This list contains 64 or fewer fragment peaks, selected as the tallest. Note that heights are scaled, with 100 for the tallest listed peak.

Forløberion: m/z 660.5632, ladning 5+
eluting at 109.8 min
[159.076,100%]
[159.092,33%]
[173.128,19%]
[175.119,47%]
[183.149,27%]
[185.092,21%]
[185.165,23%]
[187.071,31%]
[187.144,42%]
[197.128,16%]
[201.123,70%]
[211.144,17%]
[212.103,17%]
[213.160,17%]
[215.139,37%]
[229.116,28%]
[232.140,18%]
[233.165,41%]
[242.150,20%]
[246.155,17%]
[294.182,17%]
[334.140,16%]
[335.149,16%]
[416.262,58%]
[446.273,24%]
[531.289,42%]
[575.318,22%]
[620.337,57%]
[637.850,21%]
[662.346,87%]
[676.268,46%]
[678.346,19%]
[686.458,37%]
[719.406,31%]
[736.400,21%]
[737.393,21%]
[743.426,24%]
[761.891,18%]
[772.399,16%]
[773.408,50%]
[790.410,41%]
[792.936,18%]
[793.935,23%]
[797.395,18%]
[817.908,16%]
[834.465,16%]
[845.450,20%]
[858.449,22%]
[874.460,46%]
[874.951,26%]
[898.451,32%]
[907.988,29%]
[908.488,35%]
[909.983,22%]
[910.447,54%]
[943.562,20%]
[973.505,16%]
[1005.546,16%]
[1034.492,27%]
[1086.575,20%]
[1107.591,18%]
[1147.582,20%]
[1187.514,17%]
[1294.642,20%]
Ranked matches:
1. VEGNKVELSYRPVITEPLTTEEQGGIALKK | tentative, 60%
Neutral mass: 3297.780 Da
Peak annotations: a(2) (201.123), b(2) (229.116), y(12)++ (637.850), b(12)-NH3++ (678.346), y(7) (686.458), b(13)++ (736.400), b(14)++ (792.936), b(15)-H2O++ (834.465), b(16)++ (907.988), b(16)++ M+1 (908.488), y(9) (943.562)

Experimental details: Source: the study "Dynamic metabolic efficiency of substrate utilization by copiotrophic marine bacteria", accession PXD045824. Species listed for the study: Alteromonas macleodii and Ruegeria pomeroyi DSS-3. Conditions of this sample: strain: DSS-3; material: cells; medium: glucose + acetate. Proteolytic enzyme: trypsin. Instrument | Orbitrap Fusion.